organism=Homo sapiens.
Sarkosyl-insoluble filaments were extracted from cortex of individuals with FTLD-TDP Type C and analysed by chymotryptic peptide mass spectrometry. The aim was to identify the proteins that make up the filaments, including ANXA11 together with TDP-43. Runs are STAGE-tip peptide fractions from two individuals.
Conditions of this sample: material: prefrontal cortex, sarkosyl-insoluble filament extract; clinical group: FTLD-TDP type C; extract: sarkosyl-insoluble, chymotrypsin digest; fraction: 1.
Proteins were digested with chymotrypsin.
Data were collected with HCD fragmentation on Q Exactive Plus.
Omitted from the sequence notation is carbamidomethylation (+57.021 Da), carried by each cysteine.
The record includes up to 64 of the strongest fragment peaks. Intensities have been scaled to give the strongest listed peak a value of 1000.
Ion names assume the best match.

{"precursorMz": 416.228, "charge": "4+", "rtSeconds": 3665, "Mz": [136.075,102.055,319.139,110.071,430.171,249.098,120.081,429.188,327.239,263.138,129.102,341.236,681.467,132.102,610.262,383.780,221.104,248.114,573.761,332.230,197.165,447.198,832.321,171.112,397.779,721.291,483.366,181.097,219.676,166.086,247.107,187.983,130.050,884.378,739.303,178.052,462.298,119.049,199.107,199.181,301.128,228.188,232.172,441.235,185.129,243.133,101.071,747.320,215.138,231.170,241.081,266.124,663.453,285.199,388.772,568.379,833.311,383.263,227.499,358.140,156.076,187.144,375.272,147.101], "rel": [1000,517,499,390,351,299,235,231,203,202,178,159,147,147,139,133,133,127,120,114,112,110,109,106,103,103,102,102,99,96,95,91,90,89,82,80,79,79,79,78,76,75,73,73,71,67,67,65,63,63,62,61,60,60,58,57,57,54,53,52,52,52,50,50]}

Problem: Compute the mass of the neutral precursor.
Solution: First m/z − 1.00728, then × 4: 1660.883 Da.

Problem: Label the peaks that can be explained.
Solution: 319.139 is y2 +HY; 447.198 is y3 +Q; 610.262 is y4 +Y; 739.303 is y5 +E; 129.102 is b2^2 +KK; 483.366 is b4 +II; 681.467 is b6 +PT; 341.236 is b6^2; 397.779 is b7^2 +L; 462.298 is b8^2 +E; 301.128 is y2-H2O; 429.188 is y3-H2O; 430.171 is y3-NH3; 721.291 is y5-H2O; 663.453 is b6-H2O; 332.230 is b6-H2O^2; 388.772 is b7-H2O^2; 171.112 is PT-CO internal; 181.097 is PT-H2O internal; 187.144 is TL-CO internal; 199.107 is PT internal; 215.138 is TL internal; 243.133 is LE internal; 266.124 is QH internal; 441.235 is PTLE internal; 101.071 is Q immonium; 102.055 is E immonium; 110.071 is H immonium; 136.075 is Y immonium

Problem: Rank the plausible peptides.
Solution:
  KKIIPTLEEYQHY, probability 99%